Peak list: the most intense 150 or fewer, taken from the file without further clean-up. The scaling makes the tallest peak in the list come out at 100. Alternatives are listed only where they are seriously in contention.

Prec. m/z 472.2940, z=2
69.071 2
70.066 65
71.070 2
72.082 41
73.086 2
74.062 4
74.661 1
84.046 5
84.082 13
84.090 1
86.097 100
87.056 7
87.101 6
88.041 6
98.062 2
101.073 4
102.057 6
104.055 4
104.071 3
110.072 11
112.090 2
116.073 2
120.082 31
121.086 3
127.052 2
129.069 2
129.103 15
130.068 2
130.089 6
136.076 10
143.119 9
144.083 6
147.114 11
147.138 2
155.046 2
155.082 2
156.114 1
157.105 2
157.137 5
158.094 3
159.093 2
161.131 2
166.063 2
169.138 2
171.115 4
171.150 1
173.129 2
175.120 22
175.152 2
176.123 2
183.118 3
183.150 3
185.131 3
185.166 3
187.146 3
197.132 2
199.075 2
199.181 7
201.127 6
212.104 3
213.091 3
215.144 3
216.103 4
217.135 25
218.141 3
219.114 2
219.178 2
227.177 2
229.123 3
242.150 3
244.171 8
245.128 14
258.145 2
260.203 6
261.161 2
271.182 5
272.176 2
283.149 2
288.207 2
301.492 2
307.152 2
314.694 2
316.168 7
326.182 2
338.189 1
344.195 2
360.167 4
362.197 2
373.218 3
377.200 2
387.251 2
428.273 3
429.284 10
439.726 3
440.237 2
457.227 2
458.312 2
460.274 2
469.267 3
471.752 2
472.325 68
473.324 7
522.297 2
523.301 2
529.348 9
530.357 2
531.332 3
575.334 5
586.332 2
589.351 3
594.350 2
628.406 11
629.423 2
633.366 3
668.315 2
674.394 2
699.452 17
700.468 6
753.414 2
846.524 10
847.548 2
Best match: PFAVAAVLR
Estimated confidence: 99%
Modified residues: none
Theoretical neutral mass: 942.5651 Da
Intensity explained: 50%
Cleavages seen: 7 of 8
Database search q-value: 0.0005
Source protein: Phenylalanine--tRNA ligase beta subunit (FARSB, Q9NSD9)
Organism: Homo sapiens
Neutral mass: 942.573 Da
Order not fixed by the main ion series: A6-V7
Annotated peaks: 175.120 is y1; 288.207 is y2; 458.312 is y4; 529.348 is y5; 699.452 is y7; 846.524 is y8; 245.128 is b2; 316.168 is b3; 158.094 is y1-NH3; 271.182 is y2-NH3; 217.135 is a2; 143.119 is internal-AV-CO; 171.115 is internal-AV; 219.114 is internal-FA; 242.150 is internal-AVA; 70.066 is imm. P; 72.082 is imm. V; 86.097 is imm. L/I; 120.082 is imm. F; 71.070 is imm. P iso1; 73.086 is imm. V iso1; 87.101 is imm. L/I iso1; 121.086 is imm. F iso1; 176.123 is y1 iso1; 218.141 is a2 iso1

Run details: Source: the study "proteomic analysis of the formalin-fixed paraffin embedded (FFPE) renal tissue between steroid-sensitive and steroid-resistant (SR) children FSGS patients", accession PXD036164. Origin (species): Homo sapiens. Sample conditions: material: kidney biopsy, formalin-fixed paraffin-embedded; clinical group: focal segmental glomerulosclerosis (children). The protease used was trypsin. The fragmentation method was HCD, and the measurements were made on Q Exactive HF.